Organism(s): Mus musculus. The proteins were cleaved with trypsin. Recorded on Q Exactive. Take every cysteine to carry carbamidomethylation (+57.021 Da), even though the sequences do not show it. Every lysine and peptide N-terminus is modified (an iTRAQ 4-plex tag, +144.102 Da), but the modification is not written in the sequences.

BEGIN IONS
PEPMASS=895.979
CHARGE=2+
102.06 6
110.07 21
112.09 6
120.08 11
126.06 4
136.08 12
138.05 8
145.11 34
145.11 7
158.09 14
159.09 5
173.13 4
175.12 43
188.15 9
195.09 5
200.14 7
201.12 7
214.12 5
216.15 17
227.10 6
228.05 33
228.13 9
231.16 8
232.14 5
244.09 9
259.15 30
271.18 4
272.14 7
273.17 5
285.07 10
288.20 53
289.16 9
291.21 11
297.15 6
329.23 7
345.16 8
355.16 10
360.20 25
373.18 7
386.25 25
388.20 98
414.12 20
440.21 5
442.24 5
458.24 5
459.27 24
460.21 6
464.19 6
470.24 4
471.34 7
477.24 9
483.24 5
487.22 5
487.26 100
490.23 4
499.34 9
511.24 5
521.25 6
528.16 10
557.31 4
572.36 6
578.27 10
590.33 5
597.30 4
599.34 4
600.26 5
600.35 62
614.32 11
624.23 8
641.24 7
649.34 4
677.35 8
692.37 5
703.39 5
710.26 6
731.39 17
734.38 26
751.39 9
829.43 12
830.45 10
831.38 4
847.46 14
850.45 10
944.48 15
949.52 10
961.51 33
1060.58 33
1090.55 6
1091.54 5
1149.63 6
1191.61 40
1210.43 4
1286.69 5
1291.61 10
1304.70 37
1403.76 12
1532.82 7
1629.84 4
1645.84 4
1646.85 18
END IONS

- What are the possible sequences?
  NEVLMVNIGSLSTGGR
Estimated probability: 99%

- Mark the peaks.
  * 102.06 = imm(E)
* 112.09 = imm(R-17)
* 145.11 = whole tag
* 158.09 = y1-17
* 173.13 = SL-28 internal
* 175.12 = y1
* 200.14 = NI-28 internal
* 201.12 = SL internal
* 214.12 = VN internal
* 228.13 = NI internal
* 231.16 = a1
* 232.14 = y2
* 259.15 = b1
* 272.14 = y3-17
* 289.16 = y3
* 345.16 = MVN internal
* 360.20 = a2
* 373.18 = y4-17
* 388.20 = b2
* 458.24 = LMVN internal
* 459.27 = a3
* 460.21 = y5-17
* 470.24 = b3-17
* 477.24 = y5
* 487.26 = b3
* 572.36 = a4
* 590.33 = y6
* 600.35 = b4
* 677.35 = y7
* 703.39 = a5
* 731.39 = b5
* 734.38 = y8
* 830.45 = b6
* 847.46 = y9
* 961.51 = y10
* 1060.58 = y11
* 1191.61 = y12
* 1286.69 = y13-18
* 1304.70 = y13
* 1403.76 = y14
* 1532.82 = y15

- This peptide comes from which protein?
  Eukaryotic translation initiation factor 2 subunit 3, X-linked (Eif2s3x, Q9Z0N1), residues 401 to 416; the same sequence is also encoded elsewhere (other genes: 1).

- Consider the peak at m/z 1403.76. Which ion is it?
  m/z 1403.76 is labelled y14, which refers to the last 14 residues (VLMVNIGSLSTGGR), charge 1+.